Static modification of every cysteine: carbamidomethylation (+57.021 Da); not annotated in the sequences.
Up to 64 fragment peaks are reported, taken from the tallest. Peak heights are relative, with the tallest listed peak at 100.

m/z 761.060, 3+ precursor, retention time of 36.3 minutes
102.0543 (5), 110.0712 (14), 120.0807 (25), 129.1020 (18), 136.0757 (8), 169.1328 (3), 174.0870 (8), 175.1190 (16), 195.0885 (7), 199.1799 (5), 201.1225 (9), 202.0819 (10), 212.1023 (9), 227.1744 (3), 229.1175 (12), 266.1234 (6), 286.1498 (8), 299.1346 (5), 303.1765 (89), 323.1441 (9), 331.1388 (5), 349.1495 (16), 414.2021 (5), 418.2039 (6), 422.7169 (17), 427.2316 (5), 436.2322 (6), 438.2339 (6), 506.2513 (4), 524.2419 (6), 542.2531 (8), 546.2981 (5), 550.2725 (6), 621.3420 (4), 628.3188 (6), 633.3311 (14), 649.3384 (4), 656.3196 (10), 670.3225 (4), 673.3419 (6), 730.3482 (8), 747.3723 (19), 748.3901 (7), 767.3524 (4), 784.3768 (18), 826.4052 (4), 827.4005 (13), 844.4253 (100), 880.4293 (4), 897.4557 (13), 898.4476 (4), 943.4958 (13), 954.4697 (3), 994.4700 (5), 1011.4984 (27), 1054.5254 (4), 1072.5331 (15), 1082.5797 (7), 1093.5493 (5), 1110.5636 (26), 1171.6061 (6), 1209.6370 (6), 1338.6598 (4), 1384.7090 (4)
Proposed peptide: NSFIGHQLGGVVEVPNSKDQR
Estimated confidence: 99%
Modifications: none
Formula: C98H157N31O32
Calculated monoisotopic mass: 2280.1611 Da
Intensity explained: 87%
Precursor neutral mass: 2280.158 Da
Fragment ions:
102.0543 5 E immonium
110.0712 14 H immonium
120.0807 25 F immonium
129.1020 18 none
136.0757 8 none
169.1328 3 none
174.0870 8 a2
175.1190 16 y1
195.0885 7 internal-GH
199.1799 5 none
201.1225 9 internal-VE-28
202.0819 10 b2
212.1023 9 internal-PN
227.1744 3 none
229.1175 12 internal-VE
266.1234 6 internal-HQ
286.1498 8 y2-17
299.1346 5 internal-PNS
303.1765 89 y2
323.1441 9 internal-GHQ
331.1388 5 b3-18
349.1495 16 b3
414.2021 5 y7-17^2
418.2039 6 y3
422.7169 17 y7^2
427.2316 5 internal-PNSK
436.2322 6 internal-IGHQ
438.2339 6 none
506.2513 4 b10^2
524.2419 6 none
542.2531 8 internal-PNSKD
546.2981 5 y4
550.2725 6 none
621.3420 4 none
628.3188 6 a6
633.3311 14 y5
649.3384 4 none
656.3196 10 b6
670.3225 4 none
673.3419 6 none
730.3482 8 y6-17
747.3723 19 y6
748.3901 7 none
767.3524 4 b7-17
784.3768 18 b7
826.4052 4 y7-18
827.4005 13 y7-17
844.4253 100 y7
880.4293 4 b8-17
897.4557 13 b8
898.4476 4 none
943.4958 13 y8
954.4697 3 b9
994.4700 5 b10-17
1011.4984 27 b10
1054.5254 4 y9-18
1072.5331 15 y9
1082.5797 7 none
1093.5493 5 b11-17
1110.5636 26 b11
1171.6061 6 y10
1209.6370 6 b12
1338.6598 4 none
1384.7090 4 y13

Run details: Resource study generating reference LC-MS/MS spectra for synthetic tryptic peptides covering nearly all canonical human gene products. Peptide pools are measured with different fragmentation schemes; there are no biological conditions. Experimental condition: run type: standard. Fragmentation was carried out by HCD. No biological sample was used; the peptides were synthesised.